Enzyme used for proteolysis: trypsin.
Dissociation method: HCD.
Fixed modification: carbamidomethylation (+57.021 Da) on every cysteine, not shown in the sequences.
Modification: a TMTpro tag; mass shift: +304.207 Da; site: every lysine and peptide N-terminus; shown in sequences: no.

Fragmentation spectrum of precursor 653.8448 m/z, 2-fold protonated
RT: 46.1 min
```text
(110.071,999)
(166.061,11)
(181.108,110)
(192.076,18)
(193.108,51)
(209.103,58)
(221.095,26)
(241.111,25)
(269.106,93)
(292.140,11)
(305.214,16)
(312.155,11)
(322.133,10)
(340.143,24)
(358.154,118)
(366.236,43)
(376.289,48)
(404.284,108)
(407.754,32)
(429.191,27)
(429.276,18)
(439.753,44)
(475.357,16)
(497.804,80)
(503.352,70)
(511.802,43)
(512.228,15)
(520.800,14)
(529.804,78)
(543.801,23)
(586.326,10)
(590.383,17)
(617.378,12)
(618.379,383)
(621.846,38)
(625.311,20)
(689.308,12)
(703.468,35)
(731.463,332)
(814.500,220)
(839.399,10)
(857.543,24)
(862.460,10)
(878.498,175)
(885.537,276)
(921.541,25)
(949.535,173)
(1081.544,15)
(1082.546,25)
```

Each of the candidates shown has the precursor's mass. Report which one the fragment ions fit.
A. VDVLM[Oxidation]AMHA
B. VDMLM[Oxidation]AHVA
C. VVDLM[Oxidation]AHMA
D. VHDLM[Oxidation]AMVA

C

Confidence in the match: very high
Peak annotations:
110.071 imm H
181.108 internal AH-28
209.103 internal AH
221.095 y2
241.111 internal HM-28
269.106 internal HM
305.214 cleaved tag
340.143 y3-18
358.154 y3
376.289 a1
404.284 b1
429.191 y4
475.357 a2
503.352 b2
512.228 y5-64
543.801 b7^2+
590.383 a3
618.379 b3
621.846 prec-64^2+
625.311 y6-64
689.308 y6
703.468 a4
731.463 b4
814.500 b5-64
878.498 b5
885.537 b6-64
921.541 a6
949.535 b6